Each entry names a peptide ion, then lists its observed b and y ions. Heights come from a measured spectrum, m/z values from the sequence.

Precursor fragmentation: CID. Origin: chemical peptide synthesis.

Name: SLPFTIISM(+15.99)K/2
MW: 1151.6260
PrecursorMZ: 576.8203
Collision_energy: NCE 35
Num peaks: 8
201.12 2 b2
381.18 4 y3
445.24 1 b4
476.76 100 y8²⁺
494.26 2 y4
708.40 2 y6
772.46 2 b7
952.52 12 y8

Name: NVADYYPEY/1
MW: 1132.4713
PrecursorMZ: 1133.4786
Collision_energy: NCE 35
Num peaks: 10
400.18 3 b4
408.18 17 y3
563.25 7 b5
571.24 25 y4
726.31 100 b6
734.30 3 y5
823.36 2 b7
849.33 1 y6
920.37 4 y7
952.40 10 b8

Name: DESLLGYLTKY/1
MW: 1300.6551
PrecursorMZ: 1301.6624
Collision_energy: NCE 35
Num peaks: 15
411.22 7 y3
445.19 5 b4
524.31 28 y4
558.28 9 b5
615.30 15 b6
687.37 22 y5
744.39 75 y6
778.36 62 b7
857.48 43 y7
891.45 47 b8
970.56 20 y8
992.49 61 b9
1057.59 68 y9
1120.59 21 b10
1186.64 100 y10

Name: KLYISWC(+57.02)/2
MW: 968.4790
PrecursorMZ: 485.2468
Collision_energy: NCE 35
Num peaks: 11
179.05 33 y1
242.19 9 b2
365.13 29 y2
396.23 1 b6²⁺
405.25 26 b3
452.16 81 y3
518.33 100 b4
565.24 25 y4
605.37 26 b5
728.31 17 y5
791.45 52 b6

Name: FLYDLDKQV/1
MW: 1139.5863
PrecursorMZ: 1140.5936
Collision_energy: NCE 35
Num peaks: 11
374.24 7 y3
424.22 1 b3
489.27 11 y4
539.25 10 b4
602.35 8 y5
652.33 17 b5
717.38 6 y6
767.36 32 b6
880.44 8 y7
895.46 26 b7
1023.51 100 b8

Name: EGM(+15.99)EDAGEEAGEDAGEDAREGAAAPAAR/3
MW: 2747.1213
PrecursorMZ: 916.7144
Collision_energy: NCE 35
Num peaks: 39
317.19 2 y3
334.11 1 b3
414.25 5 y4
463.15 1 b4
485.28 6 y5
520.78 14 y11²⁺
556.32 6 y6
578.18 16 b5
627.36 3 y7
642.82 5 y13²⁺
649.21 5 b6
671.33 29 y14²⁺
684.38 7 y8
706.85 32 y15²⁺
764.36 34 y16²⁺
813.42 4 y9
828.88 8 y17²⁺
835.28 7 b8
857.39 90 y18²⁺
892.91 58 y19²⁺
957.43 62 y20²⁺
964.32 5 b9
1021.95 22 y21²⁺
1032.88 5 b20²⁺
1035.36 6 b10
1040.56 4 y11
1050.46 100 y22²⁺
1061.39 3 b21²⁺
1085.98 52 y23²⁺
1092.38 2 b11
1096.91 1 b22²⁺
1132.43 2 b23²⁺
1143.50 35 y24²⁺
1167.95 4 b24²⁺
1208.02 17 y25²⁺
1221.42 2 b12
1287.51 2 b27²⁺
1336.45 2 b13
1407.49 1 b14

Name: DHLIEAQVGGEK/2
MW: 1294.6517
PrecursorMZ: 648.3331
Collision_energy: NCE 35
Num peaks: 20
253.09 51 b2
276.16 1 y2
333.18 3 y3
366.18 70 b3
390.20 11 y4
479.26 22 b4
489.27 10 y5
590.82 29 y11²⁺
608.30 20 b5
617.33 10 y6
679.34 7 b6
688.36 32 y7
807.40 9 b7
817.41 79 y8
906.47 9 b8
930.49 100 y9
963.49 4 b9
1020.51 1 b10
1043.57 63 y10
1149.55 5 b11

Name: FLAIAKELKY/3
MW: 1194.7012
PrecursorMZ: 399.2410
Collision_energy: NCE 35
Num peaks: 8
182.08 3 y1
261.16 12 b2
376.22 3 y6²⁺
423.26 1 y3
432.76 5 y7²⁺
468.28 100 y8²⁺
524.82 11 y9²⁺
751.43 1 y6

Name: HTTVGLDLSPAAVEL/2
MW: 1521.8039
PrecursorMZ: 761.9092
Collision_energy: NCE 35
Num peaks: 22
261.14 9 y2
340.16 1 b3
360.21 7 y3
431.25 2 y4
439.23 3 b4
546.79 5 b11²⁺
582.31 26 b12²⁺
599.34 57 y6
609.34 21 b6
631.84 57 b13²⁺
686.37 25 y7
696.36 100 b14²⁺
724.36 4 b7
799.46 2 y8
837.45 28 b8
914.48 13 y9
924.48 70 b9
1084.59 5 y11
1092.57 8 b11
1163.61 32 b12
1183.66 1 y12
1262.67 68 b13